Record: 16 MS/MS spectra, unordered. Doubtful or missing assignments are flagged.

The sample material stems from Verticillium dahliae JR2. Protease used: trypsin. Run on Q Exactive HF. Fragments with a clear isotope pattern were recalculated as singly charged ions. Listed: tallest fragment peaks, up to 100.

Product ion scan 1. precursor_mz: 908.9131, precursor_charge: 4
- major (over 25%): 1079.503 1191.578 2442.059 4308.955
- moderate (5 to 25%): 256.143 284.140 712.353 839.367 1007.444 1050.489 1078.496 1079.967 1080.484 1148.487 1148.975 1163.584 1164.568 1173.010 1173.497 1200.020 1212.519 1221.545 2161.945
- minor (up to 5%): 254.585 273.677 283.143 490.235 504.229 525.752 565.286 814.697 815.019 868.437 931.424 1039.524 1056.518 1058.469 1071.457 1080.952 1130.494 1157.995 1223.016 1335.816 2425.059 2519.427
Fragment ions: 565.29 (y5+) | 283.14 (y5++) | 712.35 (y6+ +F) | 868.44 (y8+ +GV) | 1056.52 (y10+ +ST) | 1079.97 (y20++) | 1173.01 (y21++ +W) | 2442.06 (y22+ +P) | 1221.55 (y22++) | 839.37 (b6+) | 1007.44 (b8+ +PA) | 504.23 (b8++) | 1078.50 (b9+ +A) | 1191.58 (b10+ +I) | 1071.46 (y20-NH3++) | 2425.06 (y22-NH3+) | 1212.52 (y22-H2O++) | 1163.58 (a10+) | 256.14 (PW-CO internal) | 284.14 (PW internal)
Call: FYQERDPAAIPWSETGAEYVVESTGVFTTTDK with a calcium ion in place of two protons (+37.947 Da); the site is not settled
Assignment confidence: 0.40
Next best: -

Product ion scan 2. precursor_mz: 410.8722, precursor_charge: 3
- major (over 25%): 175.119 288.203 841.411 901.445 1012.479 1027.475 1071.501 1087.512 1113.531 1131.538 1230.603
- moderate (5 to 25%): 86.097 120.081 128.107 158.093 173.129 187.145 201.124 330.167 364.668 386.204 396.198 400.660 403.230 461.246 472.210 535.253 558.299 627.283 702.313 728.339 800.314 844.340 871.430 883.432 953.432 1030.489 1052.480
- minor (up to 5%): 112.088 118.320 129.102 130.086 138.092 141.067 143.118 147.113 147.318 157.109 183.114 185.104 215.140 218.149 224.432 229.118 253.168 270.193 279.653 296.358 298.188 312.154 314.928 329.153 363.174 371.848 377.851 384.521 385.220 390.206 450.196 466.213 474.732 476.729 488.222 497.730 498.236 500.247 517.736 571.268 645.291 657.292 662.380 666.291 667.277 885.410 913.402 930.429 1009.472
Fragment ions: 175.12 (y1+ +R) | 288.20 (y2+ +I) | 901.45 (y7+) | 1030.49 (y8+ +E) | 1131.54 (y9+ +T) | 377.85 (y9+++) | 201.12 (b2+ +VT) | 330.17 (b3+ +E) | 157.11 (y1-H2O+) | 158.09 (y1-NH3+) | 270.19 (y2-H2O+) | 883.43 (y7-H2O+) | 1012.48 (y8-H2O+) | 1113.53 (y9-H2O+) | 183.11 (b2-H2O+) | 312.15 (b3-H2O+) | 173.13 (a2+) | 1230.60 (prec+) | 86.10 (L/I immonium) | 112.09 (R-NH3 immonium)
Call: VTELALYDIR with a calcium ion in place of two protons (+37.947 Da) (unlocalised)
Assignment confidence: 0.90
Next best: -
Protein: Malate dehydrogenase (BJF96_g5591, A0A2J8CJ05)

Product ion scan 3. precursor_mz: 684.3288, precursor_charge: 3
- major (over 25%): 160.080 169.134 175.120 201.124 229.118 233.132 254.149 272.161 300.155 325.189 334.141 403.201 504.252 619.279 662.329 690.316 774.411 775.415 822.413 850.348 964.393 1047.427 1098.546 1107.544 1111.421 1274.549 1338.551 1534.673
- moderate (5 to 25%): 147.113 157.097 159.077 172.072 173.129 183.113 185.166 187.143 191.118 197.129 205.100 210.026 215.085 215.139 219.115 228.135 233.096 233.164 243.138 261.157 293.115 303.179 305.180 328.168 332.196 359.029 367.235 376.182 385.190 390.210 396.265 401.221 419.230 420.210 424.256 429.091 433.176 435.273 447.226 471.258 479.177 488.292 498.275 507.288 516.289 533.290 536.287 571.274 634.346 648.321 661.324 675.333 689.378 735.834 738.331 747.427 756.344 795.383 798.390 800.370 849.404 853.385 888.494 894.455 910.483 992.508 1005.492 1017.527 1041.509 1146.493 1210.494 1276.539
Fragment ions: 175.12 (y1+ +R) | 303.18 (y3+ +GA) | 390.21 (y4+ +S) | 504.25 (y5+ +N) | 619.28 (y6+ +D) | 690.32 (y7+ +A) | 850.35 (y8+ +C(+57.02)) | 964.39 (y9+ +N) | 1111.42 (y10+ +M(+15.99)) | 1210.49 (y11+ +V) | 1338.55 (y13+ +GA) | 1534.67 (y15+ +PV) | 233.10 (b2+ +MT) | 403.20 (b4+ +LG) | 516.29 (b5+ +L) | 1047.43 (y10-CH4SO+) | 1146.49 (y11-CH4SO+) | 1274.55 (y13-CH4SO+) | 215.09 (b2-H2O+) | 328.17 (b3-H2O+) | 385.19 (b4-H2O+) | 498.28 (b5-H2O+) | 205.10 (a2+) | 488.29 (a5+) | 228.14 (VGA internal) | 254.15 (PVG internal) | 272.16 (TLG internal) | 325.19 (PVGA internal) | 367.24 (GLPV internal) | 424.26 (PVGAV internal)
Call: MTLGLPVGAVM(+15.99)NC(+57.02)ADNSGAR picked at isotope +1
Assignment confidence: 0.90
Next best: -
Monoisotopic mass: 2048.9442 Da | Protein: 60S ribosomal protein L23 (BJF96_g9557, A0A2J8CPS8)

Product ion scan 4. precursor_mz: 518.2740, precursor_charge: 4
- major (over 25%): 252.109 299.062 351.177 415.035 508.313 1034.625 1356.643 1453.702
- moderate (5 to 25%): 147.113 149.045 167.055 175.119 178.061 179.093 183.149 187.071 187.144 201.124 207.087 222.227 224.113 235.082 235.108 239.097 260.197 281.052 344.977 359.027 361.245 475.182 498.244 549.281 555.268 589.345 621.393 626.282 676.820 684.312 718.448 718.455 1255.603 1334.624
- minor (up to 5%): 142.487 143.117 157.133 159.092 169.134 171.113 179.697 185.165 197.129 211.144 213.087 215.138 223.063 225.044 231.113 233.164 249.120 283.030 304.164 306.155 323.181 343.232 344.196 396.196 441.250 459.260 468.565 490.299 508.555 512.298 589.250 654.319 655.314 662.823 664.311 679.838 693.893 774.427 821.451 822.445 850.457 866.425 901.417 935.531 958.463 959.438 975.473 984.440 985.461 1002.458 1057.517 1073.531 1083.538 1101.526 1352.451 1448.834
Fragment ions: 147.11 (y1+ +K) | 260.20 (y2+ +I) | 361.25 (y3+ +T) | 508.31 (y4+ +F) | 621.39 (y5+ +L) | 718.45 (y6+ +P) | 693.89 (y12++) | 252.11 (b2+ +(+57.02)-GH) | 351.18 (b3+ +V) | 498.24 (b4+ +F) | 555.27 (b5+ +G) | 684.31 (b6+ +E) | 676.82 (b12++) | 343.23 (y3-H2O+) | 490.30 (y4-H2O+) | 1334.62 (b12-H2O+) | 224.11 (a2+) | 323.18 (a3+) | 304.16 (VFG internal) | 459.26 (TPLF internal)
Call: (+57.02)-GHVFGEEQRPGTPLFTIK
Assignment confidence: 0.55
Next best: GH(+57.02)VFGEEQRPGTPLFTIK (0.20)

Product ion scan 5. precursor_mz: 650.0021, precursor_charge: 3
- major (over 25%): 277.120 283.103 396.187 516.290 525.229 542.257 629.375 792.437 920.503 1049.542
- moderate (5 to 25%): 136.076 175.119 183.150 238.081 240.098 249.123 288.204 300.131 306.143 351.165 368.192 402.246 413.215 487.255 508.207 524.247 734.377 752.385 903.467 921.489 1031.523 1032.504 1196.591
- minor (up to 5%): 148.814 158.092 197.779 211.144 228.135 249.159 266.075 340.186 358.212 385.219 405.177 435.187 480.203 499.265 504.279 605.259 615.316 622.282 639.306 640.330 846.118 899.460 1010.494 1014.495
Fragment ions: 175.12 (y1+ +R) | 288.20 (y2+ +L) | 402.25 (y3+ +N) | 516.29 (y4+ +N) | 629.38 (y5+ +I) | 792.44 (y6+ +Y) | 920.50 (y7+ +Q) | 1049.54 (y8+ +E) | 300.13 (b2+ +(+57.02)-QN) | 413.22 (b3+ +L) | 542.26 (b4+ +E) | 639.31 (b5+ +P) | 752.39 (b6+ +L) | 899.46 (b7+ +F) | 499.27 (y4-NH3+) | 903.47 (y7-NH3+) | 1031.52 (y8-H2O+) | 1032.50 (y8-NH3+) | 283.10 (b2-NH3+) | 396.19 (b3-NH3+) | 524.25 (b4-H2O+) | 525.23 (b4-NH3+) | 622.28 (b5-NH3+) | 734.38 (b6-H2O+) | 1010.49 (b8-H2O+) | 158.09 (a1+) | 385.22 (a3+) | 183.15 (PL-CO internal) | 211.14 (PL internal) | 228.14 (NL internal) | 249.12 (FE-CO internal) | 277.12 (FE internal) | 340.19 (LEP internal) | 358.21 (PLF internal) | 405.18 (FEQ internal) | 487.26 (EPLF internal) | 615.32 (PLFEQ internal) | 136.08 (Y immonium)
Call: (+57.02)-QNLEPLFEQYINNLR
Assignment confidence: 0.60
Next best: -

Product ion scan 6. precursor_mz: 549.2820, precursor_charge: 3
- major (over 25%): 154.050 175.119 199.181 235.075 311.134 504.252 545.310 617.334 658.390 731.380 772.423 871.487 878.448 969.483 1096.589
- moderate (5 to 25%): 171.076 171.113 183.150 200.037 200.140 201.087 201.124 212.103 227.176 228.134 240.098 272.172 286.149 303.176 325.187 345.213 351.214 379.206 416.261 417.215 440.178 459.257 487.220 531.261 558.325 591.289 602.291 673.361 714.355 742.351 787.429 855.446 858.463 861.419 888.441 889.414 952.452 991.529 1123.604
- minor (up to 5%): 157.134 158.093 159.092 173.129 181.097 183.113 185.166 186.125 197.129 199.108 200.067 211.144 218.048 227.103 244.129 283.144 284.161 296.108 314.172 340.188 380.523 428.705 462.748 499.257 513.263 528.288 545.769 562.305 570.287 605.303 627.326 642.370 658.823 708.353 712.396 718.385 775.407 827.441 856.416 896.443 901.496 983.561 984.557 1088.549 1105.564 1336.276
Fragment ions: 175.12 (y1+ +R) | 303.18 (y3+ +GA) | 417.22 (y4+ +N) | 504.25 (y5+ +S) | 731.38 (y7+ +VQ) | 1088.55 (y10+ +VEE) | 658.82 (y12++ +DL) | 171.11 (b2+ +LG) | 158.09 (y1-NH3+) | 286.15 (y3-NH3+) | 487.22 (y5-NH3+) | 714.36 (y7-NH3+) | 896.44 (b9-H2O+)
Call: LGSADLVEEVQSNGAR picked at isotope +1
Assignment confidence: 0.90
Next best: -
Monoisotopic mass: 1643.8115 Da | Protein: T-complex protein 1 subunit delta (BJF96_g4746, A0A2J8FQA9)

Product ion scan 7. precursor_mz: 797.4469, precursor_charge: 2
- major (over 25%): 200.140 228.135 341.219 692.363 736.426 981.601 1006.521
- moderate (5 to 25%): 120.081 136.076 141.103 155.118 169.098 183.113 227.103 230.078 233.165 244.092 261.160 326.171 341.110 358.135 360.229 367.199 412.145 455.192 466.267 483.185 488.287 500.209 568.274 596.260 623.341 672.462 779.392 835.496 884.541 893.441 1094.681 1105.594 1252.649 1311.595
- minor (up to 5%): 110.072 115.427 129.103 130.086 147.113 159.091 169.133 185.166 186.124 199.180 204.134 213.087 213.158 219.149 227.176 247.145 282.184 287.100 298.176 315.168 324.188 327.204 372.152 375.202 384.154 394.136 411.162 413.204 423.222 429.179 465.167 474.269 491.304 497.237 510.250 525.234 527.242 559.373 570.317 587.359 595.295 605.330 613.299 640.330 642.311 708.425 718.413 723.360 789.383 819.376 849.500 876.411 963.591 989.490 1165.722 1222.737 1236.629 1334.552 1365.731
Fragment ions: 147.11 (y1+ +K) | 559.37 (y5+) | 672.46 (y6+ +L) | 884.54 (y8+ +PD) | 981.60 (y9+ +P) | 491.30 (y9++) | 1094.68 (y10+ +L) | 1165.72 (y11+ +A) | 1222.74 (y12+ +G) | 372.15 (b4+) | 429.18 (b5+ +G) | 500.21 (b6+ +A) | 613.30 (b7+ +L) | 129.10 (y1-H2O+) | 130.09 (y1-NH3+) | 963.59 (y9-H2O+) | 411.16 (b5-H2O+) | 412.15 (b5-NH3+) | 483.19 (b6-NH3+) | 596.26 (b7-NH3+) | 789.38 (b9-H2O+) | 244.09 (N(+0.98)GA internal) | 282.18 (ALP internal) | 287.10 (NN(+0.98)G internal) | 326.17 (PDL internal) | 358.14 (ANN(+0.98)G internal) | 413.20 (PDLS internal) | 423.22 (LPPD internal) | 623.34 (PPDLSL internal)
Call: AANN(+0.98)GALPPDLSLIVK
Assignment confidence: 0.60
Next best: AAN(+0.98)NGALPPDLSLIVK (0.40)
Protein: quinol--cytochrome-c reductase (BJF96_g4743, A0A2J8EBX3)

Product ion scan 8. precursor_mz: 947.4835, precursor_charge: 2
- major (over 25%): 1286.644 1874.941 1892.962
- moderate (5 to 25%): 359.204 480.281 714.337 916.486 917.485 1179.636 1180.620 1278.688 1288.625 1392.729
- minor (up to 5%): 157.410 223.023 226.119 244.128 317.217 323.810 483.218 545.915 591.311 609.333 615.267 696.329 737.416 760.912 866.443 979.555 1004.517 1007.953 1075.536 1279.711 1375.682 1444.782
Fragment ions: 317.22 (y3+ +GIK) | 480.28 (y4+ +Y) | 609.33 (y5+ +E) | 737.42 (y6+ +K) | 866.44 (y7+ +E) | 979.56 (y8+ +L) | 1179.64 (y10+ +AE) | 1278.69 (y11+ +V) | 1392.73 (y12+ +N) | 760.91 (y13++ +K) | 615.27 (b6+) | 714.34 (b7+ +V) | 591.31 (y5-H2O+) | 1375.68 (y12-NH3+) | 483.22 (b5-H2O+) | 696.33 (b7-H2O+) | 1892.96 (prec+)
Call: EGADKNVAELEKEYGIK picked at isotope +1
Assignment confidence: 0.99
Next best: -
Monoisotopic mass: 1891.9527 Da | Protein: L-xylulose reductase (BJF96_g3324, A0A2J8C9H0)

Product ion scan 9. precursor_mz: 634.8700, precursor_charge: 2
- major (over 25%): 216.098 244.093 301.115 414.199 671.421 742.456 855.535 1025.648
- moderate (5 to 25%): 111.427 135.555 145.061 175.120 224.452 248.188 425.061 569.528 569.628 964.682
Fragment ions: 175.12 (y1+ +R) | 671.42 (y6+) | 742.46 (y7+ +A) | 855.54 (y8+ +I) | 1025.65 (y10+ +GI) | 244.09 (b2+ +(+57.02)-DA) | 301.12 (b3+ +G) | 414.20 (b4+ +I) | 145.06 (a1+) | 216.10 (a2+)
Call: (+57.02)-DAGIIAGLNVLR
Assignment confidence: 0.35
Next best: (+57.02)-DAGLIAGLNVLR (0.35); D(+57.02)AGIIAGLNVLR (0.05)

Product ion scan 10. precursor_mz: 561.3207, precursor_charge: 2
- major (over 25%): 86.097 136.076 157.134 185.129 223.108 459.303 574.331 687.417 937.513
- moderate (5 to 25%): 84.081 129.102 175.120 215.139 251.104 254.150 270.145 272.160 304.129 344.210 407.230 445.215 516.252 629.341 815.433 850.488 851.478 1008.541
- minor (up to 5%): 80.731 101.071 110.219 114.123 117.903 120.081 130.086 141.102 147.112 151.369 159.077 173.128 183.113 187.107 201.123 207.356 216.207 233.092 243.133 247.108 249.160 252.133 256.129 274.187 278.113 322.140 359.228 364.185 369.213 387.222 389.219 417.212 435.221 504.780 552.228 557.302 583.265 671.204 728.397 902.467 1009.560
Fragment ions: 175.12 (y1+ +R) | 274.19 (y2+ +V) | 459.30 (y3+ +K(+57.02)) | 574.33 (y4+ +D) | 687.42 (y5+ +L) | 344.21 (y5++) | 850.49 (y6+ +Y) | 937.51 (y7+ +S) | 1008.54 (y8+ +A) | 504.78 (y8++) | 185.13 (b2+ +LA) | 272.16 (b3+ +S) | 435.22 (b4+ +Y) | 557.30 (y4-NH3+) | 254.15 (b3-H2O+) | 417.21 (b4-H2O+) | 157.13 (a2+) | 407.23 (a4+) | 159.08 (AS internal) | 223.11 (SY-CO internal) | 233.09 (SY-H2O internal) | 251.10 (SY internal) | 304.13 (ASY-H2O internal) | 322.14 (ASY internal) | 364.19 (SYL internal) | 86.10 (L/I immonium) | 136.08 (Y immonium)
Call: LASYLDK(+57.02)VR
Assignment confidence: 0.75
Next best: -

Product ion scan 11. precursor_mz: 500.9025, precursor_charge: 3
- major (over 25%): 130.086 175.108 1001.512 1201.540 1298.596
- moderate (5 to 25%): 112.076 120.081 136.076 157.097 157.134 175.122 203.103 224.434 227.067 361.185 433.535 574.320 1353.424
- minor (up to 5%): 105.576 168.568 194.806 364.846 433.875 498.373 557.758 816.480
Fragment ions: 175.12 (y1+ +R) | 361.19 (y3+ +GE) | 557.76 (y10++) | 1201.54 (y11+ +S) | 1298.60 (y12+ +P) | 433.54 (y12+++) | 203.10 (b2+ +TT) | 175.11 (a2+) | 120.08 (F immonium)
Call: TTPSVVAFAEDGER with a sodium ion in place of a proton (+21.982 Da); the site is not settled
Assignment confidence: 0.25
Next best: -

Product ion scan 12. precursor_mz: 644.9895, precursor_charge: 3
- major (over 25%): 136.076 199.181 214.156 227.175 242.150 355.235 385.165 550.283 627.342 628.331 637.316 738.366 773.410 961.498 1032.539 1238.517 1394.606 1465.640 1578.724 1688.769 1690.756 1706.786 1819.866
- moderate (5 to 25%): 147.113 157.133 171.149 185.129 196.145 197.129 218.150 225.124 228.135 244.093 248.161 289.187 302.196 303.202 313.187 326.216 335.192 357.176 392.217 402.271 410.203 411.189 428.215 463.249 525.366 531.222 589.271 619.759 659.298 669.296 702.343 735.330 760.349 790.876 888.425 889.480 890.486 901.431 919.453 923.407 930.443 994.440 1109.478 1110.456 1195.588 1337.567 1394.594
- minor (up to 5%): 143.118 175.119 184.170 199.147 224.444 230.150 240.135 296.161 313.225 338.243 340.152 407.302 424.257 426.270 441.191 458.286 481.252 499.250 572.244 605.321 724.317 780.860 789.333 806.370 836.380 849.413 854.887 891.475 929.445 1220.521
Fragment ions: 147.11 (y1+ +K) | 248.16 (y2+ +T) | 335.19 (y3+ +S) | 392.22 (y4+ +G) | 463.25 (y5+ +A) | 550.28 (y6+ +S) | 637.32 (y7+ +S) | 738.37 (y8+ +T) | 901.43 (y9+ +Y) | 1109.48 (y11+ +D(+21.98)A) | 1238.52 (y12+ +E) | 619.76 (y12++) | 1337.57 (y13+ +V) | 669.30 (y13++) | 1394.61 (y14+ +G) | 1465.64 (y15+ +A) | 1578.72 (y16+ +L) | 1706.79 (y17+ +Q) | 1819.87 (y18+ +L) | 227.18 (b2+ +LL) | 355.24 (b3+ +Q) | 961.50 (b9+) | 1032.54 (b10+ +A) | 1195.59 (b11+ +Y) | 230.15 (y2-H2O+) | 1220.52 (y12-H2O+) | 724.32 (y15-H2O++) | 780.86 (y16-H2O++) | 1688.77 (y17-H2O+) | 199.18 (a2+) | 157.13 (LA-CO internal) | 185.13 (LA internal) | 214.16 (LQ-CO internal) | 228.14 (AGV internal) | 242.15 (LQ internal) | 313.19 (QLA internal) | 357.18 (AGVE internal) | 426.27 (LQLA internal) | 136.08 (Y immonium)
Call: LLQLAGVEDAYTSSAGSTK and a sodium ion in place of a proton (+21.982 Da), position not fixed by the fragments
Assignment confidence: 0.90
Next best: -
Protein: Small ribosomal subunit protein uS5 (BJF96_g712, A0A2J8FMG1)

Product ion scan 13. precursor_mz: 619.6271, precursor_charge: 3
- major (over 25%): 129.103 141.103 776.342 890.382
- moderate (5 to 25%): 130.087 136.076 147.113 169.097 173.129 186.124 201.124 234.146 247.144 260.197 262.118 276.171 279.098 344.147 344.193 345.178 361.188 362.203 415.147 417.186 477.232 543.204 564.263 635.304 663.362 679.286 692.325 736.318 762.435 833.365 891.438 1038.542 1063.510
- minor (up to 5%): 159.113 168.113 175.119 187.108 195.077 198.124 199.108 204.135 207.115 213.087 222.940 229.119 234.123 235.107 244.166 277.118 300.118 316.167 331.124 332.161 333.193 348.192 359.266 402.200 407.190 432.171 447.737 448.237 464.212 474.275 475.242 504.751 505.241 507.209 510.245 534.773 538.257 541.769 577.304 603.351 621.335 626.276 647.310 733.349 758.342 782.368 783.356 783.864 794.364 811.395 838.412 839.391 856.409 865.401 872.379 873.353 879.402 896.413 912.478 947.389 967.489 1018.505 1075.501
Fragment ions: 147.11 (y1+ +K) | 234.15 (y2+ +S) | 362.20 (y3+ +Q) | 477.23 (y4+ +D) | 564.26 (y5+ +S) | 679.29 (y6+ +D) | 776.34 (y7+ +P) | 890.38 (y8+ +N) | 186.12 (b1+ +(+57.02)-K) | 464.21 (b3+ +YD) | 577.30 (b4+ +L) | 692.33 (b5+ +D) | 839.39 (b6+ +F) | 967.49 (b7+ +K) | 647.31 (b10++ +NPD) | 129.10 (y1-H2O+) | 130.09 (y1-NH3+) | 344.19 (y3-H2O+) | 345.18 (y3-NH3+) | 872.38 (y8-H2O+) | 873.35 (y8-NH3+) | 332.16 (b2-NH3+) | 475.24 (b7-H2O++) | 811.40 (a6+) | 201.12 (DL-CO internal) | 213.09 (PD internal) | 229.12 (DL internal) | 276.17 (FK internal) | 279.10 (YD internal) | 300.12 (PDS internal) | 331.12 (SDQ internal) | 344.15 (DLD internal) | 415.15 (PDSD internal) | 505.24 (DFKN internal) | 507.21 (YDLD internal) | 543.20 (PDSDQ internal) | 136.08 (Y immonium)
Call: (+57.02)-KYDLDFKNPDSDQSK
Assignment confidence: 0.65
Next best: K(+57.02)YDLDFKNPDSDQSK (0.05)

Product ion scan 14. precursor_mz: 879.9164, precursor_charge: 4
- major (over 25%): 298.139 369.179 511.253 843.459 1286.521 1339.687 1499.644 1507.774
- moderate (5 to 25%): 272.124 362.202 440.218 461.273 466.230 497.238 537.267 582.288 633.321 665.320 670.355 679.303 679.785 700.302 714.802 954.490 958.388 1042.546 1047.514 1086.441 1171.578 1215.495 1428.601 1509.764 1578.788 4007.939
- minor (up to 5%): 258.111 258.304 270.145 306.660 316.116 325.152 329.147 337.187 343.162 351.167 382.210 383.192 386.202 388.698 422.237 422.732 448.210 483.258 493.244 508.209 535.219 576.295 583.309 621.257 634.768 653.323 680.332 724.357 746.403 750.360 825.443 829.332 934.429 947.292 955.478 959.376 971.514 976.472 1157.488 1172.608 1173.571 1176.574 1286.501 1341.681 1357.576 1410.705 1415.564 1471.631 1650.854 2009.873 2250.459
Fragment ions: 362.20 (y3+ +TNK) | 461.27 (y4+ +V) | 576.30 (y5+ +D) | 633.32 (y6+ +G) | 746.40 (y7+ +L) | 843.46 (y8+ +P) | 422.24 (y8++) | 971.51 (y9+ +Q) | 1042.55 (y10+ +A) | 1171.58 (y11+ +E) | 1339.69 (y13+ +PA) | 670.36 (y13++) | 1410.71 (y14+ +A) | 1507.77 (y15+ +P) | 1578.79 (y16+ +A) | 825.44 (y17++ +A) | 700.30 (b7+) | 829.33 (b8+ +E) | 958.39 (b9+ +E) | 508.21 (b10++ +G) | 1086.44 (b11+ +A) | 1215.50 (b12+ +E) | 1286.52 (b13+ +A) | 1357.58 (b14+ +A) | 1428.60 (b15+ +A) | 714.80 (b15++) | 1499.64 (b16+ +A) | 2009.87 (b22+) | 954.49 (y9-NH3+) | 535.22 (b11-NH3++) | 634.77 (b13-H2O++) | 1471.63 (a16+) | 258.11 (QE internal) | 272.12 (AEA internal) | 298.14 (PAE internal) | 316.12 (EEG internal) | 329.15 (AQE internal) | 337.19 (APAP internal) | 343.16 (AEAA internal) | 369.18 (APAE internal) | 383.19 (PLGD internal) | 466.23 (PAPAE internal) | 497.24 (PAEAQ internal) | 511.25 (PAEAAA internal) | 537.27 (PAPAEA internal) | 583.31 (PLGDVT internal)
Call: N(+0.98)GRDGAQEEGAEAAAAPAEAAAPAPAEAQPLGDVTNK
Assignment confidence: 0.90
Next best: -
Monoisotopic mass: 3515.6401 Da | Protein: RRM domain-containing protein (BJF96_g2511, A0A2J8FCL4)

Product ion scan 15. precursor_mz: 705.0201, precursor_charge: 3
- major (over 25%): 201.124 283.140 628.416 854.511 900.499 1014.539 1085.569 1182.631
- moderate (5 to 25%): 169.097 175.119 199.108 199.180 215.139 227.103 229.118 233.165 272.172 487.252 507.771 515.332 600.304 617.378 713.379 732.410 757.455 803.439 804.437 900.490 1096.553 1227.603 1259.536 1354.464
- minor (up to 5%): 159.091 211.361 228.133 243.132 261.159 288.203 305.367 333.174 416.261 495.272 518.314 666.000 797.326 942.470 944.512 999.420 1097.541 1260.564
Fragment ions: 175.12 (y1+ +R) | 288.20 (y2+ +L) | 416.26 (y3+ +Q) | 515.33 (y4+ +V) | 628.42 (y5+ +I) | 757.46 (y6+ +E) | 854.51 (y7+ +P) | 261.16 (b2+ +IF) | 600.30 (b5+ +MAH) | 713.38 (b6+ +L) | 1259.54 (b12+) | 233.17 (a2+)
Call: IFMAHLGN(+0.98)GDSDPEIVQLR
Assignment confidence: 0.85
Next best: -
Monoisotopic mass: 2112.0310 Da

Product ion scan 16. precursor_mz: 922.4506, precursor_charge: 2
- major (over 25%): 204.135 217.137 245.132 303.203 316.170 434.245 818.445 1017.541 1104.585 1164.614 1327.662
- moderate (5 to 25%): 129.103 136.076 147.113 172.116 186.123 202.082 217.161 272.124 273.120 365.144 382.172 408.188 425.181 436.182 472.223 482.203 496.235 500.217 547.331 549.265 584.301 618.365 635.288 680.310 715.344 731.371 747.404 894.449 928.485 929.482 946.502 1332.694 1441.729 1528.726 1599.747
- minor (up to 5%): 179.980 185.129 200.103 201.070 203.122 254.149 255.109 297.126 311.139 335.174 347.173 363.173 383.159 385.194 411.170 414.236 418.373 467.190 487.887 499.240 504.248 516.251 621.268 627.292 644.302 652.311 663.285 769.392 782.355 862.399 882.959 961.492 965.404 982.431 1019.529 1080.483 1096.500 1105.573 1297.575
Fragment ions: 147.11 (y1+ +K) | 204.14 (y2+ +G) | 303.20 (y3+ +V) | 434.25 (y4+ +M) | 547.33 (y5+ +L) | 618.37 (y6+ +A) | 747.40 (y7+ +E) | 818.45 (y8+ +A) | 946.50 (y9+ +Q) | 1017.54 (y10+ +A) | 1164.61 (y11+ +F) | 1327.66 (y12+ +Y) | 1441.73 (y13+ +N) | 1528.73 (y14+ +S) | 245.13 (b2+ +ML) | 316.17 (b3+ +A) | 680.31 (b6+ +SNY) | 1297.58 (b12+) | 129.10 (y1-H2O+) | 186.12 (y2-H2O+) | 928.49 (y9-H2O+) | 929.48 (y9-NH3+) | 385.19 (b4-H2O+) | 499.24 (b5-H2O+) | 500.22 (b5-NH3+) | 663.29 (b6-NH3+) | 1080.48 (b10-NH3+) | 217.14 (a2+) | 652.31 (a6+) | 185.13 (LA internal) | 200.10 (AQ internal) | 202.08 (SN internal) | 255.11 (ASN-H2O internal) | 272.12 (AEA internal) | 273.12 (ASN internal) | 311.14 (YF internal) | 347.17 (FAQ internal) | 365.14 (SNY internal) | 425.18 (NYF internal) | 436.18 (ASNY internal) | 136.08 (Y immonium)
Call: MLASNYFAQAEALMVGK
Assignment confidence: 0.90
Next best: -
Monoisotopic mass: 1842.9008 Da